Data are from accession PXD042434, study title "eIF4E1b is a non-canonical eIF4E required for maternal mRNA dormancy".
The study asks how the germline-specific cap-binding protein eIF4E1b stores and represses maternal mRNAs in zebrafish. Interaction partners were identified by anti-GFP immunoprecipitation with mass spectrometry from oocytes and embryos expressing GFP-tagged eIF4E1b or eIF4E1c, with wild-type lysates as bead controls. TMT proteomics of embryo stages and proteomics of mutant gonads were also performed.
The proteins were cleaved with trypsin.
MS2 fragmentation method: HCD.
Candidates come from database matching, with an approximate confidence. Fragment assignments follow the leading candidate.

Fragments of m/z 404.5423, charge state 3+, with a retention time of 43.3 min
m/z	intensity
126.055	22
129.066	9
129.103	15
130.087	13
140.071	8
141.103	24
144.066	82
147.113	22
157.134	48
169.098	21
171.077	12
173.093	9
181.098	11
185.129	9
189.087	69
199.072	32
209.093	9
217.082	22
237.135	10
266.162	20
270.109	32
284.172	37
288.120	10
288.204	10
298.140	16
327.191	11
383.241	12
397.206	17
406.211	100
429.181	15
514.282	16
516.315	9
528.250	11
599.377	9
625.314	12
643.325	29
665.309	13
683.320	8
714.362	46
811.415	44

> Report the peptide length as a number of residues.
11 amino acid residues.

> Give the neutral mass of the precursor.
1210.605 Da = 3 × (m/z − 1.00728).

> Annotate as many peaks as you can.
147.113,y1 +K
284.172,y2 +H
383.241,y3 +V
514.282,y4 +M
643.325,y5 +E
714.362,y6 +A
811.415,y7 +P
406.211,y7^2+
217.082,b2 +DT
288.120,b3 +A
129.103,y1-18
130.087,y1-17
266.162,y2-18
625.314,y5-18
397.206,y7-18^2+
199.072,b2-18
270.109,b3-18
189.087,a2
141.103,internal-PA-28
157.134,internal-AL-28
169.098,internal-PA
173.093,internal-TA
185.129,internal-AL
237.135,internal-VH
298.140,internal-PAE
429.181,internal-PAEM
528.250,internal-PAEMV
665.309,internal-PAEMVH

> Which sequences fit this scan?
#1 DTALPAEMVHK, probability 99%

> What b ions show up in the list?
b2 and b3.

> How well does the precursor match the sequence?
Compared with the calculated m/z (404.5411), the error amounts to +2.9 ppm.